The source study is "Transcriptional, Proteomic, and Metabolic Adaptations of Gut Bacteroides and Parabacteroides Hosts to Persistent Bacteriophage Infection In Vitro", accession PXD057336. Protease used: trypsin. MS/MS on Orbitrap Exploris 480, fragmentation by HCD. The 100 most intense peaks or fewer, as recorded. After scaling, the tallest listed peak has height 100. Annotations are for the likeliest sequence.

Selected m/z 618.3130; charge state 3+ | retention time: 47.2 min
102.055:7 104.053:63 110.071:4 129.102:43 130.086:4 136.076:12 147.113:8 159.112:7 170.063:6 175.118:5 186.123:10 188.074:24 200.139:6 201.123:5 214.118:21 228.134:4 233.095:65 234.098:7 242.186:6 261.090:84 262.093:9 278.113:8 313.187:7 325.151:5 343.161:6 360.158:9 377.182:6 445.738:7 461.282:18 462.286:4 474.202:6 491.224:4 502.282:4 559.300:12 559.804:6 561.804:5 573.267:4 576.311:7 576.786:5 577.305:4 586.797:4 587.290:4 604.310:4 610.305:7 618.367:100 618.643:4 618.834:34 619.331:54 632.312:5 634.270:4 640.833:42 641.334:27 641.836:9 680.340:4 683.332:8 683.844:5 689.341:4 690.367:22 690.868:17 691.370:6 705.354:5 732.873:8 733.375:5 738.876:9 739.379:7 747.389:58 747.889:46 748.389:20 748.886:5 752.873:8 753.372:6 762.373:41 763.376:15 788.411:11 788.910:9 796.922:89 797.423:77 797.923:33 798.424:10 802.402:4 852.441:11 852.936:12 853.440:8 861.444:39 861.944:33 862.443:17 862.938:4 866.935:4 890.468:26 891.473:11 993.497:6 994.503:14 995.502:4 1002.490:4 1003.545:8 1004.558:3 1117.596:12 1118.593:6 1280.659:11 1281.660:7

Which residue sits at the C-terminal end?
That is lysine (K).

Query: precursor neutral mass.
By the relation M = (m/z − 1.00728) × 3, M is 1851.917 Da.

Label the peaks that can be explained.
147.11 = y1 +K; 461.28 = y4 +TGR; 576.31 = y5 +D; 705.35 = y6 +E; 762.37 = y7 +G; 890.47 = y8 +K; 445.74 = y8 2+; 1003.55 = y9 +I; 502.28 = y9 2+; 1117.60 = y10 +N; 559.30 = y10 2+; 1280.66 = y11 +Y; 640.83 = y11 2+; 690.37 = y12 2+ +V; 747.39 = y13 2+ +N; 796.92 = y14 2+ +V; 861.44 = y15 2+ +E; 261.09 = b2 +ME; 360.16 = b3 +V; 474.20 = b4 +N; 573.27 = b5 +V; 129.10 = y1-H2O; 130.09 = y1-NH3; 738.88 = y13-NH3 2+; 788.41 = y14-NH3 2+; 852.44 = y15-H2O 2+; 852.94 = y15-NH3 2+; 233.10 = a2; 186.12 = internal KG; 200.14 = internal NI-CO; 214.12 = internal VN; 228.13 = internal NI; 242.19 = internal IK; 278.11 = internal YN; 313.19 = internal VNV; 325.15 = internal EVN-H2O; 343.16 = internal EVN; 377.18 = internal NVY; 491.22 = internal NVYN; 102.06 = imm(E); 104.05 = imm(M); 136.08 = imm(Y); 234.10 = a2 isotope; 262.09 = b2 isotope; 462.29 = y4 isotope; 559.80 = y10 2+ isotope; 641.33 = y11 2+ isotope; 641.84 = y11 2+ 2nd isotope; 690.87 = y12 2+ isotope; 691.37 = y12 2+ 2nd isotope; 739.38 = y13-NH3 2+ isotope; 747.89 = y13 2+ isotope; 748.39 = y13 2+ 2nd isotope; 748.89 = y13 2+ 3rd isotope; 763.38 = y7 isotope; 788.91 = y14-NH3 2+ isotope; 797.42 = y14 2+ isotope; 797.92 = y14 2+ 2nd isotope; 798.42 = y14 2+ 3rd isotope; 853.44 = y15-NH3 2+ isotope; 861.94 = y15 2+ isotope; 862.44 = y15 2+ 2nd isotope; 862.94 = y15 2+ 3rd isotope; 891.47 = y8 isotope; 1118.59 = y10 isotope; 1281.66 = y11 isotope

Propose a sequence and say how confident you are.
  MEVNVYNIKGEDTGRK (confidence 99%)

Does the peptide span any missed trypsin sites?
Missed cleavage count: 2; located after K9 and R15.

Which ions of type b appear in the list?
b2, b3, b4 and b5.